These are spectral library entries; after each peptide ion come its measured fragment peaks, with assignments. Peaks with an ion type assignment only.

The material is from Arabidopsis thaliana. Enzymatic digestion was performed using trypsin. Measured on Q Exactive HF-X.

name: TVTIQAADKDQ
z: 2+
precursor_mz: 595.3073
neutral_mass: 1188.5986
Mz: [101.072, 147.076, 173.129, 187.144, 201.124, 215.139, 242.151, 244.129, 284.161, 302.171, 343.196, 390.198, 505.225, 576.263, 629.291, 647.302, 757.347, 758.334, 775.357, 870.438, 989.490]
intensity: [222, 170, 999, 361, 520, 150, 105, 180, 286, 187, 118, 211, 214, 167, 124, 271, 192, 332, 191, 158, 316]
ann: ["imm(Q)", "y1", "a2", "internal TI-CO", "b2", "internal TI", "internal IQ", "internal DK", "b3-H2O", "b3", "internal TIQ", "y3", "y4", "y5", "y6-H2O", "y6", "y7-H2O", "y7-NH3", "y7", "y8-H2O", "y9"]
Estimated confidence: 99%

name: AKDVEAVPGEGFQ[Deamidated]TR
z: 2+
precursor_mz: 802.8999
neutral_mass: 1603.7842
Mz: [200.140, 276.167, 315.166, 344.142, 414.235, 415.181, 543.275, 609.299, 614.312, 685.388, 713.384, 795.361, 875.391, 892.415, 991.483, 1062.521, 1191.565, 1290.630, 1405.655]
intensity: [66, 100, 110, 42, 52, 59, 50, 71, 84, 51, 95, 58, 59, 999, 208, 220, 214, 78, 115]
ann: ["b2", "y2", "b3", "internal DVE", "b4", "internal DVEA", "b5", "y5", "b6", "a7", "b7", "y7", "y8-NH3", "y8", "y9", "y10", "y11", "y12", "y13"]
Estimated confidence: 95%